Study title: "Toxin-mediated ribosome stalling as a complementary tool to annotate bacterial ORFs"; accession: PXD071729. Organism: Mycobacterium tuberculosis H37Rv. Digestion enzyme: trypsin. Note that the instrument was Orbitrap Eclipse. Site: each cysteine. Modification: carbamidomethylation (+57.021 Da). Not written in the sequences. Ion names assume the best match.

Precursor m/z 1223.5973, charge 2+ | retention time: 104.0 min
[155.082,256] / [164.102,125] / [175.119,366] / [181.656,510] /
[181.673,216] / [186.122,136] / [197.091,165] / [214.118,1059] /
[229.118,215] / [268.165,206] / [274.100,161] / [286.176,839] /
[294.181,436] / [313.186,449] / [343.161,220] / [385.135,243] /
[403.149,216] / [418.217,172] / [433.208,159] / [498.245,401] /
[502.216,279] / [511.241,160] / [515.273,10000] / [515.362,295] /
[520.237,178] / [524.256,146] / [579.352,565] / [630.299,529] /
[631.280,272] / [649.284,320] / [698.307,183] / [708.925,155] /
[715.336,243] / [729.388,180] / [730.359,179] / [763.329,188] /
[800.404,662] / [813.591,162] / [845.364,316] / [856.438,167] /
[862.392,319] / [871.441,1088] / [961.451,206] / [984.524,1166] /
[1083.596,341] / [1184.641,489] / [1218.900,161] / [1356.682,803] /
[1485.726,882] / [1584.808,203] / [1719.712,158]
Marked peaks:
175.119 → y1 +R
418.217 → y3 +GW
515.273 → y4 +P
630.299 → y5 +D
800.404 → y7 +AV
871.441 → y8 +A
984.524 → y9 +I
1083.596 → y10 +V
1184.641 → y11 +T
1356.682 → y13 +GD
1485.726 → y14 +E
1584.808 → y15 +V
214.118 → b2 +VN
313.186 → b3 +V
862.392 → b8
961.451 → b9 +V
498.245 → y4-NH3
197.091 → b2-NH3
698.307 → b7-NH3
845.364 → b8-NH3
186.122 → a2
155.082 → internal PG
229.118 → internal VE
343.161 → internal NVE
433.208 → internal GEFV
Possible sequences:
- VNVESGEFVEGDTVIAAVDPGWR: almost certain, 99%
Modified residues: none
Formula: C108H164N28O37
Precursor mass error: -0.5 ppm
Intensity explained: 75%
Protein: Alanine--tRNA ligase (alaS, P9WFW7)
Position in protein: 555-577
Residues whose order the peaks leave open: V1-N2, E4-F8, G11-D12, A17-V18, G21-W22